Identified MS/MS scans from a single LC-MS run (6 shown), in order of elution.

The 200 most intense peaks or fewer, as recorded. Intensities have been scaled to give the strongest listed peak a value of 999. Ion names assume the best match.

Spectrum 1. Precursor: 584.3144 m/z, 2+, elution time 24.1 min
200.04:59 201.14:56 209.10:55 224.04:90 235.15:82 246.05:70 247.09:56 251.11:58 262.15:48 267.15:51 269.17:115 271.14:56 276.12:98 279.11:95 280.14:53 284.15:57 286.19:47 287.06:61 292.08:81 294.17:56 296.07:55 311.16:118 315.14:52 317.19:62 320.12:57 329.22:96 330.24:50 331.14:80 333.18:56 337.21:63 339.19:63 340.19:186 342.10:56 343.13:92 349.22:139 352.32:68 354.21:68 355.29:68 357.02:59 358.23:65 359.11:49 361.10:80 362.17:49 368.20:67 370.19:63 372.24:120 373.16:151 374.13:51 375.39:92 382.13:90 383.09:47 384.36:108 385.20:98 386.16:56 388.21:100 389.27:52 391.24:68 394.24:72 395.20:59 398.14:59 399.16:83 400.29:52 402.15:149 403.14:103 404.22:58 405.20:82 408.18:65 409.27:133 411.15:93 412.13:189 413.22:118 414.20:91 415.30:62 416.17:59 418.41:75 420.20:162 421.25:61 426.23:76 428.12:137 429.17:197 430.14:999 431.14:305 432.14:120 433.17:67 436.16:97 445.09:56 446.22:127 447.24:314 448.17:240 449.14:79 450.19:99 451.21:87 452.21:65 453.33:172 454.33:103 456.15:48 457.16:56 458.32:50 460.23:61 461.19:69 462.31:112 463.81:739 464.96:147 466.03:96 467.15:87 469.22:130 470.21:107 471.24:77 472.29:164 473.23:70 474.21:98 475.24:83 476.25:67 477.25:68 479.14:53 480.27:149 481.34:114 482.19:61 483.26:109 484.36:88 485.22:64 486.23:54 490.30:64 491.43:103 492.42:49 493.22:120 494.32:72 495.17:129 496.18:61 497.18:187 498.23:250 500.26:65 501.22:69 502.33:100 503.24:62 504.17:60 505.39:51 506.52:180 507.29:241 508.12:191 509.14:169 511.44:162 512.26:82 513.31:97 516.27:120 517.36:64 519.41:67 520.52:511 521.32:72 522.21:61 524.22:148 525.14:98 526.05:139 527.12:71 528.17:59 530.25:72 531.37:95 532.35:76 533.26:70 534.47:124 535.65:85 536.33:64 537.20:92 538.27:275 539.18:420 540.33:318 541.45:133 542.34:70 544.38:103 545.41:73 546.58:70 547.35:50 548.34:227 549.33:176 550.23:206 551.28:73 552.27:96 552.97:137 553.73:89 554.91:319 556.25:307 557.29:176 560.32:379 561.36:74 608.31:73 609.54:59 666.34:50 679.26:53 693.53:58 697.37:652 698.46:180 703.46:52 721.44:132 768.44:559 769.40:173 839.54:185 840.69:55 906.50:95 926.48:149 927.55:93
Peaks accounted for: 333.18 y3 +SAR | 447.24 y4 +N | 560.32 y5 +L | 697.37 y6 +H | 768.44 y7 +A | 839.54 y8 +A | 926.48 y9 +S | 463.81 y9++ | 520.52 y10++ +L | 556.25 y11++ +A | 329.22 b4 | 608.31 b7 +AAH | 721.44 b8 +L | 315.14 y3-H2O | 311.16 b4-H2O | 372.24 a5 | 561.36 y5 iso1 | 698.46 y6 iso1 | 769.40 y7 iso1 | 840.69 y8 iso1 | 927.55 y9 iso1
Interpretation: GALSAAHLNSAR
Assignment confidence: 99%
Runners-up: none

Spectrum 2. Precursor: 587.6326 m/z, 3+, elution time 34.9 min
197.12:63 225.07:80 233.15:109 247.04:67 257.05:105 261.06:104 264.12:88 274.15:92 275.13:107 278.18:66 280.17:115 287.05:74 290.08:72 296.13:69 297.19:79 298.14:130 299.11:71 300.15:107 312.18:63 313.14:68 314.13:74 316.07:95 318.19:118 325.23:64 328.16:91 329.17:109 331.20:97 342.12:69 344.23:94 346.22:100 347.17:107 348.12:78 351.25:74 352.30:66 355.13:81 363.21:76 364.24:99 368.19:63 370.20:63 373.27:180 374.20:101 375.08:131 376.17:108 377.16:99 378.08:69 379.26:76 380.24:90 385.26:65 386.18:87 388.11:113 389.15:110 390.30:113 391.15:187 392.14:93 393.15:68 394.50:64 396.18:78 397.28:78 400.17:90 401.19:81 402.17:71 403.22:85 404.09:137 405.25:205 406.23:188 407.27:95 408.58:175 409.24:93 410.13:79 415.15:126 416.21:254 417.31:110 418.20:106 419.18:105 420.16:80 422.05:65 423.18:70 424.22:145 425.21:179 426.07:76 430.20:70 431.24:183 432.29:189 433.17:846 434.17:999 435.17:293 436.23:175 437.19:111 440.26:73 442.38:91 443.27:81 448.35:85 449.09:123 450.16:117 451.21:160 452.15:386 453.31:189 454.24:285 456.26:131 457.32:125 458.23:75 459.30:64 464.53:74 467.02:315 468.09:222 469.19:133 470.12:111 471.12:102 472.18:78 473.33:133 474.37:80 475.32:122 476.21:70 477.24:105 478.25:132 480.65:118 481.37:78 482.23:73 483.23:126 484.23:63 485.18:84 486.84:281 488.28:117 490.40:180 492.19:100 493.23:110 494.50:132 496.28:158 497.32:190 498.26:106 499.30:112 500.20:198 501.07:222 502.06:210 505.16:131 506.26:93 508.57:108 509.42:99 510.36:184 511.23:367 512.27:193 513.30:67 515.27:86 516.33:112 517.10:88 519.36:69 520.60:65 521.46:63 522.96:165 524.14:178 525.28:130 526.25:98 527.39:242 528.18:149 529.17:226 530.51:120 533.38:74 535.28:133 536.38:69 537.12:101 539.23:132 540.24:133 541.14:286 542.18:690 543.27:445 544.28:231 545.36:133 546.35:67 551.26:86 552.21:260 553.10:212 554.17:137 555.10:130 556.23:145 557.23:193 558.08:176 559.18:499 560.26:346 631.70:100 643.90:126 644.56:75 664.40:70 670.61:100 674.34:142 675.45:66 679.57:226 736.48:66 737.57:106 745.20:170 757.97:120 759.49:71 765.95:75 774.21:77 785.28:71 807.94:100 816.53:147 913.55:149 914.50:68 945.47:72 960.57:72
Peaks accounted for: 416.21 y3 +LRK | 674.34 y5 +EE | 522.96 y9++ | 679.57 y12++ +ANK | 275.13 b2 +(pyro)-QY | 404.09 b3 +E | 473.33 b8++ or y8++ | 675.45 y5 iso1
Interpretation: (pyro)-QYEANKVEAAEELRK
Assignment confidence: 90%
Runners-up: none

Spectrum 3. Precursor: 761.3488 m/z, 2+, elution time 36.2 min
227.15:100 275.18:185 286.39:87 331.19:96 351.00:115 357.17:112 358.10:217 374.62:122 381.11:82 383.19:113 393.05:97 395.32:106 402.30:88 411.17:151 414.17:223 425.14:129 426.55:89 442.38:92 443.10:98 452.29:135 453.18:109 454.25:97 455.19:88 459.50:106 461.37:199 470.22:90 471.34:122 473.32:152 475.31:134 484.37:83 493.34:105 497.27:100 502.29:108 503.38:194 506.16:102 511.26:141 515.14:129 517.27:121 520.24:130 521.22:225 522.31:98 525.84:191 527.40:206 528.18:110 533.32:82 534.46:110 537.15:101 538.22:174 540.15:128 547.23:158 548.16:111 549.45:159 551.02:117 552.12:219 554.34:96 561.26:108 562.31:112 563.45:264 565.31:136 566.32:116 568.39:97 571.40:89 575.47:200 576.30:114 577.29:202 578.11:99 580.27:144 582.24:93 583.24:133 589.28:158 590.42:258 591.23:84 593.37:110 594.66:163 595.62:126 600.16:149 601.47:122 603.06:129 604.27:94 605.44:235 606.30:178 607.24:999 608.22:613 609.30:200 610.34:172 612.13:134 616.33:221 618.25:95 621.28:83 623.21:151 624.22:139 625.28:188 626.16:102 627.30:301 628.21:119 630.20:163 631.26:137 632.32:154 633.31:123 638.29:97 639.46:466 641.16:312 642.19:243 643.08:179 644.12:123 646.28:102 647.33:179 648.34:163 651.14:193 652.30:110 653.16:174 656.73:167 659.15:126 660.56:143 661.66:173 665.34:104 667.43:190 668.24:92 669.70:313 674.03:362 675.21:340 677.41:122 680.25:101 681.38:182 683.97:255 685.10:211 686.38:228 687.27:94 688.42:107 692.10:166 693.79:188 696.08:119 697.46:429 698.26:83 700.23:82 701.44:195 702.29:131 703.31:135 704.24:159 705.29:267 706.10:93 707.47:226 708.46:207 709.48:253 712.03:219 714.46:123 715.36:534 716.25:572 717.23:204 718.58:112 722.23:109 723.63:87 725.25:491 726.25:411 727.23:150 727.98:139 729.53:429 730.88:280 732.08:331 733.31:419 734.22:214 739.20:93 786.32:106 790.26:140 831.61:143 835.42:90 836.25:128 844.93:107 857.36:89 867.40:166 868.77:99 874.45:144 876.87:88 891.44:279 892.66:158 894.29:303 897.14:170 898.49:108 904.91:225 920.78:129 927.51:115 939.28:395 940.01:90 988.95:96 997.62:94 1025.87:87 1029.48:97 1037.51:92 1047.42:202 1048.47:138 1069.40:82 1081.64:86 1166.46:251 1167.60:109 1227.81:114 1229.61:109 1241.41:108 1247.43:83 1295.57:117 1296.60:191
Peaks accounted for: 275.18 y3 +GAK | 475.31 y5 +SI | 590.42 y6 +D | 647.33 y7 +G | 891.44 y9 +M(ox)P | 1166.46 y11 +DC(cam) | 1295.57 y12 +E | 227.15 b2 +IL | 471.34 b4 +ED | 1047.42 b9 | 591.23 y6 iso1 | 1048.47 b9 iso1 | 1167.60 y11 iso1
Interpretation: ILEDC(cam)M(ox)PGDSIGAK
Assignment confidence: 90%
Runners-up: none

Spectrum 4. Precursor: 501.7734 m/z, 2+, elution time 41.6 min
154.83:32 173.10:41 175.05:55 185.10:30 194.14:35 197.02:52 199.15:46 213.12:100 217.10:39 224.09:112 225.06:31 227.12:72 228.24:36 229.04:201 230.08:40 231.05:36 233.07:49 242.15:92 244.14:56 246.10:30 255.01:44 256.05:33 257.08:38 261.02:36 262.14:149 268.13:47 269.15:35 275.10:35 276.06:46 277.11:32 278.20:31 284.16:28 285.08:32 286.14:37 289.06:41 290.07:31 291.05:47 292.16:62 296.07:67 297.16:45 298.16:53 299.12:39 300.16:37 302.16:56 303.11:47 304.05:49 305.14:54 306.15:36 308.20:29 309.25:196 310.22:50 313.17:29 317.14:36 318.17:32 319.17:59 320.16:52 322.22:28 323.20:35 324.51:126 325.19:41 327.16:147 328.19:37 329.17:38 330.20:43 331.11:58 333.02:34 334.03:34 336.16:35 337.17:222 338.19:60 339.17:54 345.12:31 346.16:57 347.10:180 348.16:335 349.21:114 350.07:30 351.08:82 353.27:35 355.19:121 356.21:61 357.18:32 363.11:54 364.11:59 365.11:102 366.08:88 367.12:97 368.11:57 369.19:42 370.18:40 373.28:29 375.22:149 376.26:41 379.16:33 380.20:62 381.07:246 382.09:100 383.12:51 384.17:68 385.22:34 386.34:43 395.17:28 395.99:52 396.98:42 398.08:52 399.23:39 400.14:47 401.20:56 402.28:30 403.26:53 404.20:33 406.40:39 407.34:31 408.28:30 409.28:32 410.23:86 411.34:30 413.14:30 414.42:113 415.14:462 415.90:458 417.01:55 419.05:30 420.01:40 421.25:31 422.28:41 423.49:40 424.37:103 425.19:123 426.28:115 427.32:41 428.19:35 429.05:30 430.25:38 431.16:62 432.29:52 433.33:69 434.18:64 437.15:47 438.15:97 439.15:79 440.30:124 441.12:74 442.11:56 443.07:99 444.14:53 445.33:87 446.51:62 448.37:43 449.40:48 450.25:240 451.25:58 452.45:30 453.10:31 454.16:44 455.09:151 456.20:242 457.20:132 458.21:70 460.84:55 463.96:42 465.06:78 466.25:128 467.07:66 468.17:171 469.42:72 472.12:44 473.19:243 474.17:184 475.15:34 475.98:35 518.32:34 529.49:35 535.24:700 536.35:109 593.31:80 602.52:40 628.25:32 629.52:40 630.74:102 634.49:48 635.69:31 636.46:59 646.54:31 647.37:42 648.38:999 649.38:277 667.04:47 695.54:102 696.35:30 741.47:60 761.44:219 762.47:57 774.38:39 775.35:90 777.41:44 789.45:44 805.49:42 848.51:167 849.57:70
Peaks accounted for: 262.14 y2 +SR | 375.22 y3 +L | 535.24 y4 +C(cam) | 648.38 y5 +I | 761.44 y6 +I | 848.51 y7 +S | 242.15 b3 +GPS | 355.19 b4 +I | 468.17 b5 +I | 628.25 b6 +C(cam) | 224.09 b3-H2O | 337.17 b4-H2O | 450.25 b5-H2O | 440.30 a5 | 376.26 y3 iso1 | 451.25 b5-H2O iso1 | 536.35 y4 iso1 | 649.38 y5 iso1 | 762.47 y6 iso1 | 849.57 y7 iso1
Interpretation: GPSIIC(cam)LSR
Assignment confidence: 99%
Runners-up: none

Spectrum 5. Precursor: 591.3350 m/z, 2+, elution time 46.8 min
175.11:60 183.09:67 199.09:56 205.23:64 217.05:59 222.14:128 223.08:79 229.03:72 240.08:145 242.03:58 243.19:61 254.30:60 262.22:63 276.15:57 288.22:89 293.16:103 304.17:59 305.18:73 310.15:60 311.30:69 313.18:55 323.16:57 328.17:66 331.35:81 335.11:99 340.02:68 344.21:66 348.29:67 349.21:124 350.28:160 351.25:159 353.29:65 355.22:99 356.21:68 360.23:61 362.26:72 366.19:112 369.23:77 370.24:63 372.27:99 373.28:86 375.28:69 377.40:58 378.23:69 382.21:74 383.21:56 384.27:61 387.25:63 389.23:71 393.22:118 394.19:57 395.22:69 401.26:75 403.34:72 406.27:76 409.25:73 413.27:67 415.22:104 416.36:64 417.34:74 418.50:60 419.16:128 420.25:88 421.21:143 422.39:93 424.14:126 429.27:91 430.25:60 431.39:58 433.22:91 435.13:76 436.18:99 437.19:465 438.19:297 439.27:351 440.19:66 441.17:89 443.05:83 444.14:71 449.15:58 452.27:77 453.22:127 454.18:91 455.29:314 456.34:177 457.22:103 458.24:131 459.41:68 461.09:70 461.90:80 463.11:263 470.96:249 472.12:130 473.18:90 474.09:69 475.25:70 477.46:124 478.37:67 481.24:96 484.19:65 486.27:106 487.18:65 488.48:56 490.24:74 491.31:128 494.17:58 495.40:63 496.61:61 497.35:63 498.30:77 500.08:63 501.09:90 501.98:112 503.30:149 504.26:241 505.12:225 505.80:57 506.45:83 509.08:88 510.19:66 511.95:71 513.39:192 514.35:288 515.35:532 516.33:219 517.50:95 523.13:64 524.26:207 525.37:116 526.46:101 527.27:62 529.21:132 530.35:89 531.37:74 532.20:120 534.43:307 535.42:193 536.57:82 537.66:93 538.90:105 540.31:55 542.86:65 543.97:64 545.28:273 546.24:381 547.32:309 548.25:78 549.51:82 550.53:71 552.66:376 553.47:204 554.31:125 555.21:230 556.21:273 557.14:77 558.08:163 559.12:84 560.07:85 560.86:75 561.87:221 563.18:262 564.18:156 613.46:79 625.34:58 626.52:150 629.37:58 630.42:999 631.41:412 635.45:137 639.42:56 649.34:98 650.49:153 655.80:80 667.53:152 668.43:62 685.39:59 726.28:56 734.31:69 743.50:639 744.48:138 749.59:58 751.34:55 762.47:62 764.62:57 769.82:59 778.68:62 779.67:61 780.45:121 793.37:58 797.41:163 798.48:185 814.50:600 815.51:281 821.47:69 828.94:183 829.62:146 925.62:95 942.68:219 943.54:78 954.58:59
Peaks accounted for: 175.11 y1 +R | 288.22 y2 +L | 401.26 y3 +L | 515.35 y4 +N | 630.42 y5 +D | 743.50 y6 +I | 814.50 y7 +A | 240.08 b2 +(pyro)-QK | 439.27 b4 +QA | 222.14 b2-H2O | 350.28 b3-H2O | 421.21 b4-H2O | 534.43 b5-H2O | 649.34 b6-H2O | 440.19 b4 iso1 | 516.33 y4 iso1 | 631.41 y5 iso1 | 744.48 y6 iso1 | 815.51 y7 iso1
Interpretation: (pyro)-QKQAIDNLLR
Assignment confidence: 99%
Runners-up: none

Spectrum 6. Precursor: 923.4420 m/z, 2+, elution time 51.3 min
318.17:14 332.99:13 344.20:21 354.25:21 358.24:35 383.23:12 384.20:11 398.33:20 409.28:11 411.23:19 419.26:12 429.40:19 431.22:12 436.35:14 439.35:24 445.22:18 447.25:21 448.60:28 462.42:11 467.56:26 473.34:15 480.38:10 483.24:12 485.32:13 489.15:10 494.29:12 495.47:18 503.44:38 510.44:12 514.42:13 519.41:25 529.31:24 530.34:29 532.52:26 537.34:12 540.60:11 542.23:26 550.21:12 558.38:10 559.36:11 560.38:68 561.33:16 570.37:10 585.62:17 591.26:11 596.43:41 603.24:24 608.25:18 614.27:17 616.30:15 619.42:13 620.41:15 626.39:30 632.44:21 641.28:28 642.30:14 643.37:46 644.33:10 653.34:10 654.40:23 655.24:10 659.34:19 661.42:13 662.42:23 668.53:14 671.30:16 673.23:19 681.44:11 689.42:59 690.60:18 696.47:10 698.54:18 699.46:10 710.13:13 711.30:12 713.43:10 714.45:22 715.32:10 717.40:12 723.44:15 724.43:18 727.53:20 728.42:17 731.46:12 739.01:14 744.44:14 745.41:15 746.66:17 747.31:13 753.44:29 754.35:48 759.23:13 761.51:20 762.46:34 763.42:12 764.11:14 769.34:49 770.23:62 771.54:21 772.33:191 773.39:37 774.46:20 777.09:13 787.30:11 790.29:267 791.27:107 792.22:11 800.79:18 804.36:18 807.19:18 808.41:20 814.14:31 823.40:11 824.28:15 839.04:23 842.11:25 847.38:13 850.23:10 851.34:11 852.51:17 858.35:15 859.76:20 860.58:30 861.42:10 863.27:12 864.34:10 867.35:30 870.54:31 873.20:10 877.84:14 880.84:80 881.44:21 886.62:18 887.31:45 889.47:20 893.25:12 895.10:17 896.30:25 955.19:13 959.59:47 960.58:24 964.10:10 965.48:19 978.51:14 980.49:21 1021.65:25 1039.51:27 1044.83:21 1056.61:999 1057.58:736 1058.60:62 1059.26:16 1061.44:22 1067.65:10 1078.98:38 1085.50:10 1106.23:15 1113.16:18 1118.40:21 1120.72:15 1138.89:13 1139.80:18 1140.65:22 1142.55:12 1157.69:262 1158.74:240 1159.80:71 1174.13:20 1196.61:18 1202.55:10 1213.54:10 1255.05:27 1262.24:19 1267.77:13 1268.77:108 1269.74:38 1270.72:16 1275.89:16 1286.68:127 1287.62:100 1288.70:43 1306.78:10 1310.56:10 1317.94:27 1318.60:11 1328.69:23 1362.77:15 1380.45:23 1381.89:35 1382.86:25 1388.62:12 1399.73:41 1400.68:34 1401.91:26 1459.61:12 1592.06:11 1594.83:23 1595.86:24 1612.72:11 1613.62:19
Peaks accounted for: 519.41 y5 | 632.44 y6 +L | 761.51 y7 +E | 959.59 y9 +PT | 1056.61 y10 +P | 1157.69 y11 +T | 1286.68 y12 +E | 1399.73 y13 +L | 447.25 b4 | 560.38 b5 +L | 689.42 b6 +E | 790.29 b7 +T | 887.31 b8 +P | 1039.51 y10-NH3 | 1140.65 y11-NH3 | 1268.77 y12-H2O | 542.23 b5-H2O | 772.33 b7-H2O | 1594.83 b15-H2O | 762.46 a7 | 561.33 b5 iso1 | 690.60 b6 iso1 | 773.39 b7-H2O iso1 | 791.27 b7 iso1 | 960.58 y9 iso1 | 1057.58 y10 iso1 | 1158.74 y11 iso1 | 1287.62 y12 iso1 | 1400.68 y13 iso1
Interpretation: MADELETPPTELADVSK
Assignment confidence: 99%
Runners-up: none

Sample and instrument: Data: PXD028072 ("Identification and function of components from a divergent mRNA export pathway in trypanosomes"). Sample organism: Trypanosoma cruzi Dm28c. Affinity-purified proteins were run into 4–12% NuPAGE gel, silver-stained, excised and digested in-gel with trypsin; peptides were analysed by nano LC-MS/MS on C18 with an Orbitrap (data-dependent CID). Sample conditions: strain: Dm28c; genotype: wild type. The proteins were cleaved with trypsin. The mass spectrometer used for acquisition was LTQ Orbitrap XL ETD. Fragments were measured at unit resolution, so match them within 0.5 m/z.